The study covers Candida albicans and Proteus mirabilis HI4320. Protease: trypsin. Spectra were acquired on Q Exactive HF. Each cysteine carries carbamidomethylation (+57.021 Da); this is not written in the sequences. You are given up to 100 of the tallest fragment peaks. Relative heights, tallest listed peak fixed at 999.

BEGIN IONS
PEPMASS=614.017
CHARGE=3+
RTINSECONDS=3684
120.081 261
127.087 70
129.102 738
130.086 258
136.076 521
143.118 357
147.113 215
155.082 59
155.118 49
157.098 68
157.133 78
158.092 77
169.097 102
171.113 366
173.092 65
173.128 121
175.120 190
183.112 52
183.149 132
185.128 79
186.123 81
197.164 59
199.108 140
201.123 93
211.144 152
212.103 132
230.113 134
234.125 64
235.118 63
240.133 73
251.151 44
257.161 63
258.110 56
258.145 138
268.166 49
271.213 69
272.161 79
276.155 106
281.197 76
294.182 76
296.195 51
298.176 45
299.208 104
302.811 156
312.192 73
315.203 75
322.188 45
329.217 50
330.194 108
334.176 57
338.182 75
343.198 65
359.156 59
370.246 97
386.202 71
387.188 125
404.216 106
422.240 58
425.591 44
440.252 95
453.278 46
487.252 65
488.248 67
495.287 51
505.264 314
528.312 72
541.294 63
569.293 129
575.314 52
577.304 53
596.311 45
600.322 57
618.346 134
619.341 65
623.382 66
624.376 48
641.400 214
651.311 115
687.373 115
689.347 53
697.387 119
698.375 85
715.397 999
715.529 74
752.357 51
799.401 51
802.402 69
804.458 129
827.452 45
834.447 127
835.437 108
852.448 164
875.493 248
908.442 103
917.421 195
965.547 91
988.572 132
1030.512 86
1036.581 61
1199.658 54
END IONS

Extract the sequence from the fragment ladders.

Neutral precursor mass: 1839.029 Da, from m/z 614.017 at charge 3+.

The y series is read from the C-terminus and starts from water plus a proton (19.018):
y1 147.113: +128.095 = K
y2 276.155: +129.042 = E
y3 404.216: +128.061 = Q
y4 505.264: +101.048 = T
y5 618.346: +113.082 = L/I
y6 715.397: +97.051 = P
y7 852.448: +137.051 = H
y8 965.547: +113.099 = L/I
y9 1036.581: +71.034 = A
y10 1199.658: +163.077 = Y
Remaining mass between the last y ion and MH+: 640.38 = residues not identified by this step

b ions, from the N-terminus, starting at a proton (1.007):
b2 186.123: +185.116 = tentatively G + K, order unknown
b3 299.208: +113.085 = L/I
b4 370.246: +71.038 = A
b6 528.312: +158.066 = tentatively A + S, or G + T, order unknown
b7 641.400: +113.088 = L/I
b8 804.458: +163.058 = Y
b9 875.493: +71.035 = A
b10 988.572: +113.079 = L/I

Combined: [185.116 Da]LA[158.066 Da]LYALHPLTQEK. These steps give only the mass of each gap. Any L could be I.

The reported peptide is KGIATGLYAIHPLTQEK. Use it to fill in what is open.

Gap 185.116 -> KG (185.116)
Gap 158.066 -> TG (158.069)
Calculated mass 1839.025 Da; observed 1839.029 Da.

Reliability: 99%
Fragment matches: [(129.102, "y1-H2O"), (130.086, "y1-NH3"), (136.076, "immonium Y"), (143.118, "int. GI-CO"), (147.113, "y1"), (155.082, "int. AT-H2O"), (157.133, "int. IA-CO"), (169.097, "b2-NH3"), (171.113, "int. GI"), (173.092, "int. AT"), (183.149, "int. PL-CO"), (185.128, "int. IA"), (186.123, "b2"), (211.144, "int. PL"), (212.103, "int. TQ-H2O"), (230.113, "int. TQ"), (235.118, "int. HP"), (251.151, "int. IH"), (258.110, "int. QE"), (258.145, "y2-H2O"), (271.213, "a3"), (272.161, "int. TGL"), (276.155, "y2"), (281.197, "b3-H2O"), (299.208, "b3"), (312.192, "b7-H2O^2+"), (322.188, "int. AIH"), (334.176, "int. GLY"), (343.198, "int. LTQ"), (359.156, "int. TQE"), (370.246, "b4"), (386.202, "y3-H2O"), (387.188, "y3-NH3"), (404.216, "y3"), (440.252, "int. PLTQ"), (453.278, "b5-H2O"), (487.252, "y4-H2O"), (505.264, "y4"), (528.312, "b6"), (569.293, "int. PLTQE"), (600.322, "y10^2+"), (618.346, "y5"), (623.382, "b7-H2O"), (624.376, "b7-NH3"), (641.400, "b7"), (697.387, "y6-H2O"), (698.375, "y6-NH3"), (715.397, "y6"), (804.458, "b8"), (834.447, "y7-H2O"), (835.437, "y7-NH3"), (852.448, "y7"), (875.493, "b9"), (965.547, "y8"), (988.572, "b10"), (1036.581, "y9"), (1199.658, "y10")]